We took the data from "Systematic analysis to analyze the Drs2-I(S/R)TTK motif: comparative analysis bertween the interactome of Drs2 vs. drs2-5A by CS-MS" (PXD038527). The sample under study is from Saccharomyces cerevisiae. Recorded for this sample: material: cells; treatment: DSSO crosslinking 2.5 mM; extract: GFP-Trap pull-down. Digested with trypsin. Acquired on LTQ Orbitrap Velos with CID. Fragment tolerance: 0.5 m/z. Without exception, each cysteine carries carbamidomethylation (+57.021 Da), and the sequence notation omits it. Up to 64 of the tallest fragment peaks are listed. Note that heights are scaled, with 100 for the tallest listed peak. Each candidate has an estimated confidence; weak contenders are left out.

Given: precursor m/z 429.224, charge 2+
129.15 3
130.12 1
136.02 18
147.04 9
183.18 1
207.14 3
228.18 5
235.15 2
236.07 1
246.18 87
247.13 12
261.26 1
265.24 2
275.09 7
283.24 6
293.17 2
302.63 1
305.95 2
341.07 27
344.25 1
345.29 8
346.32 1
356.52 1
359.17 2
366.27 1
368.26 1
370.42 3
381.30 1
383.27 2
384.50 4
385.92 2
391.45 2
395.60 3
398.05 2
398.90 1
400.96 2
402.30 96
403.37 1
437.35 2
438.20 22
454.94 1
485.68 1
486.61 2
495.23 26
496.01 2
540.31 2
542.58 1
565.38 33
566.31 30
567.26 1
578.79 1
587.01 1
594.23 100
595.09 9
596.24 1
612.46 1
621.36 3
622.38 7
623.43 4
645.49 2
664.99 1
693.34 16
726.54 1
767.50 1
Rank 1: EYYGVVK
How sure: confident
Alternative assignments: nothing close
PTMs: none
Chemical formula: C41H60N8O12
Monoisotopic mass: 856.4331 Da
Explained intensity: 74%
Bonds covered: 5 of 6
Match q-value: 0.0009
Source protein: Phospholipid-transporting ATPase DRS2 (DRS2, P39524)
Position in protein: 1191-1197
Taxon: Saccharomyces cerevisiae
Annotation:
129.15  y1-H2O
136.02  immonium Y
147.04  y1
228.18  y2-H2O
246.18  y2
275.09  b2-H2O
283.24  y5++
345.29  y3
402.30  y4
403.37  y4 iso1
438.20  b3-H2O
495.23  b4-H2O
565.38  y5
594.23  b5-H2O
595.09  b5-H2O iso1
693.34  b6-H2O